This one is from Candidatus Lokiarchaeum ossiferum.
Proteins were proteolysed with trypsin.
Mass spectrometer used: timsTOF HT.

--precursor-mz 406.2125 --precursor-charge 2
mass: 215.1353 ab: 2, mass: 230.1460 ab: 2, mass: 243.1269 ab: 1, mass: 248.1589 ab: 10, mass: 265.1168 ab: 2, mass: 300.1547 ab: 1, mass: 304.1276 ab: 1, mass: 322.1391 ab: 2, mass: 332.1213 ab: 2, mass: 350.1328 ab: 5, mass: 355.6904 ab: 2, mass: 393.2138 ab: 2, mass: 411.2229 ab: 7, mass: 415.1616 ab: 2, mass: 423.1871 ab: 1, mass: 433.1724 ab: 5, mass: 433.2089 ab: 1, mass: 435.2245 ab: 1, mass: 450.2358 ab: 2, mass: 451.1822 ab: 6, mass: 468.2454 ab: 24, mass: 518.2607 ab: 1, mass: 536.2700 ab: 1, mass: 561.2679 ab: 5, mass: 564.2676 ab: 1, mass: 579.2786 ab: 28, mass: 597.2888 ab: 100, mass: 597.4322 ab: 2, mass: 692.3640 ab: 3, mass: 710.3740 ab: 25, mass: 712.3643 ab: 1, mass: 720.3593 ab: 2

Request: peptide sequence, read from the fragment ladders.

Precursor record: m/z 406.2125 | charge 2+ | neutral mass 810.410 Da.

y ladder, read from the C-terminal end, beginning with water plus a proton (19.018):
y2 248.1589: +229.1411 = possibly K + T
y3 411.2229: +163.0640 = Y
y4 468.2454: +57.0225 = G
y5 597.2888: +129.0434 = E
y6 710.3740: +113.0852 = L/I
What remains between the final y ion and the whole peptide (MH+)? 101.04 = T

Result: TLEGY<229.1411>, incomplete where a mass is shown. L = Leu or Ile.

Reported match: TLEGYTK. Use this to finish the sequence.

229.1411 = TK (calculated 229.143)
Total: 810.412 Da calculated, 810.410 Da from the precursor.

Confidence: 0.99
Peaks accounted for:
248.1589,y2
411.2229,y3
468.2454,y4
597.2888,y5
710.3740,y6
355.6904,y6^2
564.2676,b5
393.2138,y3-H2O
450.2358,y4-H2O
579.2786,y5-H2O
692.3640,y6-H2O
536.2700,a5
265.1168,internal YT
300.1547,internal LEG
304.1276,internal GYT-H2O
322.1391,internal GYT
350.1328,internal EGY
451.1822,internal EGYT